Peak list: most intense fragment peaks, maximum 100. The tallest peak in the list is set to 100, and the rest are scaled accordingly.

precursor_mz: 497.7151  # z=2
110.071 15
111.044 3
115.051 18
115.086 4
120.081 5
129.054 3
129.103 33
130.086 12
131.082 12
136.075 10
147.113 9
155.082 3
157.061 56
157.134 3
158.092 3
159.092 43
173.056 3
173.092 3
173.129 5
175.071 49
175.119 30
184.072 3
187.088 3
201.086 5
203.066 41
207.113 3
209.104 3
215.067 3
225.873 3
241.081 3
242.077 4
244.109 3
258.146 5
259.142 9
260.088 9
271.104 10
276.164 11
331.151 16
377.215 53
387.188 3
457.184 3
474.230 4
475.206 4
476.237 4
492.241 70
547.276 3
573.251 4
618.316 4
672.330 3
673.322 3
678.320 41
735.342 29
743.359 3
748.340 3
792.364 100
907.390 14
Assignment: SDGGWDTTR [almost certain]
Mods: none
Theoretical neutral mass: 993.4152 Da
Error: +0.5 ppm
Intensity explained: 68%
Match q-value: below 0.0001
Source protein: Uncharacterized protein (LOC101265789, A0A3Q7FW84)
Protein positions: 136-144
Assignments: y1 175.119; y2 276.164; y3 377.215; y4 492.241; y5 678.320; y6 735.342; y7 792.364; y8 907.390; b2 203.066; b3 260.088; y1-NH3 158.092; y2-NH3 259.142; y4-H2O 474.230; y5-NH3++ 331.151; b3-H2O 242.077; a2 175.071; int(GG) 115.051; int(DG) 173.056; int(GW) 244.109; immonium W 159.092

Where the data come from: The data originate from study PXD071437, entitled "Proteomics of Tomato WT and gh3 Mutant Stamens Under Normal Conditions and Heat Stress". The sample analysed here came from Solanum lycopersicum. Recorded for this sample: strain: Micro-Tom; material: stamens from 10 mm floral buds. Digestion protease: trypsin. Recorded on Q Exactive.